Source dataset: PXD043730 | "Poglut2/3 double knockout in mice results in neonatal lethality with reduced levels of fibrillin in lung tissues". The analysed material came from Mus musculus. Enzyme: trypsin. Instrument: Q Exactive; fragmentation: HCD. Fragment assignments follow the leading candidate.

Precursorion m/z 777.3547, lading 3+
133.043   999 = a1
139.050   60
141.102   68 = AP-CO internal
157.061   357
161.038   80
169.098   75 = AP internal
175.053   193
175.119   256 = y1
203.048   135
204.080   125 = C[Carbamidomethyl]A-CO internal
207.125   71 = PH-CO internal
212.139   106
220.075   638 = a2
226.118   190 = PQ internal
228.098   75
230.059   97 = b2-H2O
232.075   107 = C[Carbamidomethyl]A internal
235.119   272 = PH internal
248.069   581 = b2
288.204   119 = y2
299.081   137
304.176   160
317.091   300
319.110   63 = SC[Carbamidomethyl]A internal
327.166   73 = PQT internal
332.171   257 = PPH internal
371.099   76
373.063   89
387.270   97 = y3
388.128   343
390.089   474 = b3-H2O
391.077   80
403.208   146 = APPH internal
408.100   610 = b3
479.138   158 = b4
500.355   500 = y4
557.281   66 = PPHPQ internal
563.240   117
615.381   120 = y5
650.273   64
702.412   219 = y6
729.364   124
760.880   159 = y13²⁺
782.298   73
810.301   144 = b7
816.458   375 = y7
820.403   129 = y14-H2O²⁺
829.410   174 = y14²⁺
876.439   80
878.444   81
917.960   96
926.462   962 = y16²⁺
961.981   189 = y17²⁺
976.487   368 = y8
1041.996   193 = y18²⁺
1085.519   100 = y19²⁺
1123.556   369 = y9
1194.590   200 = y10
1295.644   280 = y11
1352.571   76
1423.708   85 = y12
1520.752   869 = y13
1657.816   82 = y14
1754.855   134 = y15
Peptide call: C[Carbamidomethyl]SC[Carbamidomethyl]APPHPQTAFC[Carbamidomethyl]NSDLVIR [high, 99%]
PTMs: carbamidomethylation on C1, carbamidomethylation on C3 and carbamidomethylation on C13; Calculated mass: 2329.0402 Da; Error: +0.9 ppm; Bond coverage: 19 of 19; Peptide ends: one end was not made by the enzyme